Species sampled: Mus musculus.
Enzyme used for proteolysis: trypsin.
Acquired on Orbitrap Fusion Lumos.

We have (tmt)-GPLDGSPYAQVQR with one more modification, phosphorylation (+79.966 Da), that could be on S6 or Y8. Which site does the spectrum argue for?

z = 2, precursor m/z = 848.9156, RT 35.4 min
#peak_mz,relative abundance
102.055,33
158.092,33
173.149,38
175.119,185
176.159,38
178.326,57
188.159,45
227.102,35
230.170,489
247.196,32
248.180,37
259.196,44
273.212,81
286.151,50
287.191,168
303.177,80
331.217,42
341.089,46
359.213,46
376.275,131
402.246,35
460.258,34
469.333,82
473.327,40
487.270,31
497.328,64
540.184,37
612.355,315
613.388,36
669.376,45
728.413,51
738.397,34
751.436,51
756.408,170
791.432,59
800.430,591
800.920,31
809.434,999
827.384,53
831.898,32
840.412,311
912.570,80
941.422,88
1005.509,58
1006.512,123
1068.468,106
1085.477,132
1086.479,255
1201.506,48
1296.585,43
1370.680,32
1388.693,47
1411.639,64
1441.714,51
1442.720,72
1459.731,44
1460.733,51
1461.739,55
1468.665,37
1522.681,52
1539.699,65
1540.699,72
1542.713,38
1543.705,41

The site that agrees with b6 at 756.408 and y7 at 941.422 is Y8 and not S6. The peptide is (tmt)-GPLDGSPY(ph)AQVQR, with the modification on Y8.

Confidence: confident, 99%
Marked peaks:
- y1, 175.119
- y2, 303.177
- y3, 402.246
- y7, 941.422
- y9, 1085.477
- b1, 287.191
- b3, 497.328
- b4, 612.355
- b5, 669.376
- b6, 756.408
- y1-NH3, 158.092
- y2-NH3, 286.151
- b6-H2O, 738.397
- a1, 259.196
- a3, 469.333
- a6, 728.413
- int PY(ph)AQ, 540.184
- cleaved tag, 230.170